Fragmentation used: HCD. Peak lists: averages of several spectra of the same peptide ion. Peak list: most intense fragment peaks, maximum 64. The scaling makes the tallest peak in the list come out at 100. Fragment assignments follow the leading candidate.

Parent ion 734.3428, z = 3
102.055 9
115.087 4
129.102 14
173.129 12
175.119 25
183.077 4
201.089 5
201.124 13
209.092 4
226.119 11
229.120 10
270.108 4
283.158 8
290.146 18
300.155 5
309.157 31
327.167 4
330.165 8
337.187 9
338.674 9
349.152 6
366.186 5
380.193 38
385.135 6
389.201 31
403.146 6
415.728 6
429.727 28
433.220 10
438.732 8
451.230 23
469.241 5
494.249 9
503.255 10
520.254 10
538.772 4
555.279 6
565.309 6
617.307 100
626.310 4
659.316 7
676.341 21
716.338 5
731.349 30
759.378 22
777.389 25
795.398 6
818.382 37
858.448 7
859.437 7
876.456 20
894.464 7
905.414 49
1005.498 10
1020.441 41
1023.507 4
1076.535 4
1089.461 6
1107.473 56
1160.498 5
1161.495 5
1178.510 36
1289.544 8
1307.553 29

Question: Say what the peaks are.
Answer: 175.12 y1 +R; 290.15 y2 +D; 520.25 y4 +MV; 617.31 y5 +P; 309.16 y5²⁺; 731.35 y6 +N; 818.38 y7 +S; 905.41 y8 +S; 1020.44 y9 +D; 1107.47 y10 +S; 1178.51 y11 +A; 1307.55 y12 +E; 469.24 b4; 795.40 b7 +PQT; 894.46 b8 +V; 1023.51 b9 +E; 300.16 y5-H2O²⁺; 1089.46 y10-H2O; 1160.50 y11-H2O; 1289.54 y12-H2O; 209.09 b2-H2O; 337.19 b3-H2O; 451.23 b4-H2O; 226.12 b4-H2O²⁺; 676.34 b6-H2O; 338.67 b6-H2O²⁺; 777.39 b7-H2O; 876.46 b8-H2O; 438.73 b8-H2O²⁺; 1005.50 b9-H2O; 503.26 b9-H2O²⁺; 1076.54 b10-H2O; 538.77 b10-H2O²⁺; 102.06 a1; 173.13 internal TV-CO; 183.08 internal EA-H2O; 201.09 internal EA; 201.12 internal TV; 229.12 internal VE; 327.17 internal PQT; 330.17 internal TVE; 403.15 internal EASD; 555.28 internal PQTVE; 565.31 internal PKNPQ; 626.31 internal PQTVEA; 1161.50 y11-H2O+i

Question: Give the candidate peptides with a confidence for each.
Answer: EPKNPQTVEASDSSNPMVDR (very high)

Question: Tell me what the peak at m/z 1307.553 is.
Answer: The ion y12 gives the peak at m/z 1307.553; it corresponds to the last 12 residues (EASDSSNPMVDR), charge 1+.

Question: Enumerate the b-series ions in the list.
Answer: b4, b7, b8 and b9.

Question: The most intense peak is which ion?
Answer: The peak at m/z 617.307 belongs to y5, i.e. the last 5 residues (PMVDR), charge 1+.